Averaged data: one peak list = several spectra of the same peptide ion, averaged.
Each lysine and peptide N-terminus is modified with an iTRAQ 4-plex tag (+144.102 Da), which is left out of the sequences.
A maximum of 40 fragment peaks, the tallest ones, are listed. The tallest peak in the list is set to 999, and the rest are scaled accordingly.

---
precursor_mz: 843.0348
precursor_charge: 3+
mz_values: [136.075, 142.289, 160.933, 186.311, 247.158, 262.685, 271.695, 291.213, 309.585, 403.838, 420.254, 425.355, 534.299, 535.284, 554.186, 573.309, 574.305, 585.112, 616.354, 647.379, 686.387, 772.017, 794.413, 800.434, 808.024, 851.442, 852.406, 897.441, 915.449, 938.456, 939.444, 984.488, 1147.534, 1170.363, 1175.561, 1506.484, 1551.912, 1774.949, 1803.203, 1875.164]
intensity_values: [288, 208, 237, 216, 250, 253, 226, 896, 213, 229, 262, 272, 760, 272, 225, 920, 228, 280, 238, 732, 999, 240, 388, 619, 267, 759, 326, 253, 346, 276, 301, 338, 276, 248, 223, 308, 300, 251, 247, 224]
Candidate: QSNVLNDS[Phospho]YDDNSGM[Oxidation]INEK
P(correct): 95%
Modifications: phosphorylation on S8 and oxidation on M15; Calculated mass: 2526.0825 Da; Cleavages seen: 11 of 18
Peak labels:
m/z 136.075: imm(Y)
m/z 291.213: y1
m/z 420.254: y2
m/z 534.299: y3
m/z 573.309: b4
m/z 574.305: b4 isotope
m/z 647.379: y4
m/z 686.387: b5
m/z 794.413: y5
m/z 800.434: b6
m/z 851.442: y6
m/z 897.441: b7-H2O
m/z 915.449: b7
m/z 938.456: y7
m/z 939.444: y7 isotope
m/z 984.488: b8-H3PO4
m/z 1147.534: b9-H3PO4

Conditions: Sample: Plasmodium falciparum. The fragmentation method was HCD.